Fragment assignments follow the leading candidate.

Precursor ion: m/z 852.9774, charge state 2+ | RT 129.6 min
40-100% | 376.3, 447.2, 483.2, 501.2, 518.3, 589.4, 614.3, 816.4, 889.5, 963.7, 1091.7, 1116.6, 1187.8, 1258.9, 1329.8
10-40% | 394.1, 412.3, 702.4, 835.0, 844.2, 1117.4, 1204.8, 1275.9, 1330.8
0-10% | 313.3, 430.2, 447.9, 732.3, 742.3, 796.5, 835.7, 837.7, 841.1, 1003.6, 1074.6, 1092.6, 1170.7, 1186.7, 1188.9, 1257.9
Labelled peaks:
376.3 → y1
412.3 → b4-H2O
430.2 → b4
447.2 → y2
483.2 → b5-H2O
501.2 → b5
518.3 → y3
589.4 → y4
614.3 → b6
702.4 → y5
732.3 → y12(2+)
742.3 → b7
796.5 → y13(2+)
816.4 → y6
844.2 → parent-H2O(2+)
889.5 → b8
963.7 → y7
1003.6 → b9
1074.6 → y8-NH3
1091.7 → y8
1092.6 → y8 13C
1116.6 → b10
1170.7 → b11-NH3
1186.7 → y9-H2O
1187.8 → b11
1188.9 → b11 13C
1204.8 → y9
1257.9 → y10-H2O
1258.9 → b12
1275.9 → y10
1329.8 → b13
1330.8 → b13 13C
Match: [Acetyl]-AQSTALQFNIAAAK[TMT6plex], 99%
Modifications: acetylation on the N-terminus and a TMT 6/10/11-plex tag on K14; Chemical formula: C73[13C]4H126N19[15N]O23; Mass error: -0.4 ppm; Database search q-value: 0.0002; Species: Paratrimastix pyriformis

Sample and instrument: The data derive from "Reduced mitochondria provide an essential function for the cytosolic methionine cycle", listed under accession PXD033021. Taxon: Paratrimastix pyriformis. Conditions of this sample: material: cells; tmt channels: differential centrifugation subcellular fractions (LOPIT). Cleavage enzyme: trypsin. Note that the data were acquired on Orbitrap Fusion with CID fragmentation. Fragment masses are of low resolution, good to about 0.5 m/z.